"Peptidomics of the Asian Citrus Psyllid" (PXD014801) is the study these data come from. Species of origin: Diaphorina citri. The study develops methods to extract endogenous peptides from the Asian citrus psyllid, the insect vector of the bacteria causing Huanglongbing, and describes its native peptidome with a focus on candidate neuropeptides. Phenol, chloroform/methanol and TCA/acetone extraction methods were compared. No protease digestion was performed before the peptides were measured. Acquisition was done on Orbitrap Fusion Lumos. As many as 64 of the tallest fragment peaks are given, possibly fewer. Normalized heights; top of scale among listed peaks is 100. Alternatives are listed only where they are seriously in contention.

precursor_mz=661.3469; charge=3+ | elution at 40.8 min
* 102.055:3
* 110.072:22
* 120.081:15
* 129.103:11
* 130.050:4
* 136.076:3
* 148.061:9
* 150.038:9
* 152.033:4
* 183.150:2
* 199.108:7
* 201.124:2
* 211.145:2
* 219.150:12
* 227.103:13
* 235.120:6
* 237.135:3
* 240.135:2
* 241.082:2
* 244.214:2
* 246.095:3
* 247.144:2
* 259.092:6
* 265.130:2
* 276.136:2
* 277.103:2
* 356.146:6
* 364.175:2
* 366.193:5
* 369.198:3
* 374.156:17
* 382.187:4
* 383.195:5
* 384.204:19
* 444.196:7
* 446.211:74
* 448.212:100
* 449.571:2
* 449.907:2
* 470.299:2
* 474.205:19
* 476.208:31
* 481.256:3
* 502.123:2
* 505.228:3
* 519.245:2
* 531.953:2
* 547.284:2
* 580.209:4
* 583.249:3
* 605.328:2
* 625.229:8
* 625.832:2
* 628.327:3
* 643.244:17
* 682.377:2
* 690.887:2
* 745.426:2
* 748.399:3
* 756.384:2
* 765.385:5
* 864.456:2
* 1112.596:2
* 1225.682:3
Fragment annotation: 102.055 imm. E | 110.072 imm. H | 120.081 imm. F | 130.050 y1-H2O | 148.061 y1 | 219.150 a2 | 247.144 b2 | 259.092 y2-H2O | 277.103 y2 | 356.146 y3-H2O | 366.193 b3-H2O | 374.156 y3 | 382.187 int. HPF | 383.195 b6++ | 384.204 b3 | 470.299 int. KLDL | 481.256 b4 | 519.245 int. HPFH | 625.832 b10-NH3++ | 628.327 b5 | 682.377 b11-NH3++ | 690.887 b11++ | 748.399 b12++ | 756.384 int. PFHVFQ | 765.385 b6 | 864.456 b7
Best hit: FVHPFHVFQKLDLPEE, firm
Elemental formula: C96H136N22O24; Precursor neutral mass: 1981.019 Da